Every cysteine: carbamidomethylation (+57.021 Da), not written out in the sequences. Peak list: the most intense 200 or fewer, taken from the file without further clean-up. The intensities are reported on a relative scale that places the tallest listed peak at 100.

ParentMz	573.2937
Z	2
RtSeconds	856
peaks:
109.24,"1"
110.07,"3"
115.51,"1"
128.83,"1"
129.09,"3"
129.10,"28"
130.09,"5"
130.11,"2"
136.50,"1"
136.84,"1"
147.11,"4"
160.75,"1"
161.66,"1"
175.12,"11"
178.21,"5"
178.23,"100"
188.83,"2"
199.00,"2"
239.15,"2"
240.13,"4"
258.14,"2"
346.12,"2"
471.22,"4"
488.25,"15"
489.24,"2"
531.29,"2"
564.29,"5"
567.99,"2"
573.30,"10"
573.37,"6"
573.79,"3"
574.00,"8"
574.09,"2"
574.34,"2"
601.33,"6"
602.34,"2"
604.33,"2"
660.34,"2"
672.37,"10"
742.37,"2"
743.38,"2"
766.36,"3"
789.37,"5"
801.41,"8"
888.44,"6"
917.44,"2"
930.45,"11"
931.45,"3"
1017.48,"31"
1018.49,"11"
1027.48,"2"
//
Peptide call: KSEEALPTDR (very high)
Modifications: none
Precursor error: +0.4 ppm
Backbone bonds with an ion: 7 of 9
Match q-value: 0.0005
Precursor neutral mass: 1144.573 Da
Fragment assignments: [(175.12, "y1"), (488.25, "y4"), (601.33, "y5"), (672.37, "y6"), (801.41, "y7"), (930.45, "y8"), (1017.48, "y9"), (471.22, "y4-NH3"), (564.29, "precursor-H2O²⁺"), (573.30, "precursor²⁺"), (346.12, "int. SEE"), (573.79, "precursor²⁺+i"), (602.34, "y5+i"), (931.45, "y8+i"), (1018.49, "y9+i")]

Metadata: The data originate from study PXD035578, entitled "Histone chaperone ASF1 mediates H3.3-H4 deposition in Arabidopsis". Source organism: Arabidopsis thaliana. Conditions of this sample: strain: Col-0; method: IP-MS, 140 min gradient, Orbitrap. Protease: trypsin. The fragments were produced by HCD.